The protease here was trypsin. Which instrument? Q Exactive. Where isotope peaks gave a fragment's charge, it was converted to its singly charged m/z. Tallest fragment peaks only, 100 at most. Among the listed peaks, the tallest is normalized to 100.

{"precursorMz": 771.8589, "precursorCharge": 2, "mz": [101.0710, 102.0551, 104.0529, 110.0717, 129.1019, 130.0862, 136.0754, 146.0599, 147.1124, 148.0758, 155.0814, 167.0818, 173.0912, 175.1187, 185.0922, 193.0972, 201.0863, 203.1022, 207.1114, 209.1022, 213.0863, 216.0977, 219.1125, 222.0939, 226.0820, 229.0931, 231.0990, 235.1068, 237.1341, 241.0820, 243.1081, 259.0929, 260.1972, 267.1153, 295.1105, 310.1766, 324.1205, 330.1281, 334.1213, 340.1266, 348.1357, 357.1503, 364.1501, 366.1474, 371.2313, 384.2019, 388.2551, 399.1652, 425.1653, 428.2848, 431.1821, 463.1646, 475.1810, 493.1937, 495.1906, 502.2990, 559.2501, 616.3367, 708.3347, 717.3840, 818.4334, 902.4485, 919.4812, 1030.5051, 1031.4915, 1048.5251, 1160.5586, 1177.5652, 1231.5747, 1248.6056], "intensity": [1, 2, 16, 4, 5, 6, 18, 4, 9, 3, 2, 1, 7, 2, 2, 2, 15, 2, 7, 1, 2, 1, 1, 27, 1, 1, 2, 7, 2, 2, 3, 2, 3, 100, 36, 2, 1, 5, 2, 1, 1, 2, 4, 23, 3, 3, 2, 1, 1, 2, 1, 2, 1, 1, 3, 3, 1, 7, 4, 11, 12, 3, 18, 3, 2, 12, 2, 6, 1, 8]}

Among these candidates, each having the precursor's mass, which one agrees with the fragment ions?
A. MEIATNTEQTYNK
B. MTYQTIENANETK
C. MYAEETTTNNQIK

Option C: MYAEETTTNNQIK.

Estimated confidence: firm, 99%
Marked peaks:
101.0710 Imm-Q
102.0551 Imm-E
104.0529 Imm-M
129.1019 y1-H2O
130.0862 y1-NH3
136.0754 Imm-Y
147.1124 y1
173.0912 int(AE-CO)
185.0922 int(TT-H2O)
201.0863 int(AE)
203.1022 int(TT)
207.1114 int(YA-CO)
213.0863 int(ET-H2O)
216.0977 int(TN)
229.0931 int(NN)
231.0990 int(ET)
235.1068 int(YA)
241.0820 int(EE-H2O)
243.1081 int(NQ)
259.0929 int(EE)
260.1972 y2
267.1153 a2
295.1105 b2
330.1281 int(AEE)
348.1357 b3-H2O
357.1503 int(NNQ)
364.1501 int(YAE)
366.1474 b3
371.2313 y3-NH3
388.2551 y3
493.1937 int(YAEE)
495.1906 b4
502.2990 y4
616.3367 y5
717.3840 y6
818.4334 y7
902.4485 y8-NH3
919.4812 y8
1030.5051 y9-H2O
1031.4915 y9-NH3
1048.5251 y9
1177.5652 y10
1231.5747 y11-NH3
1248.6056 y11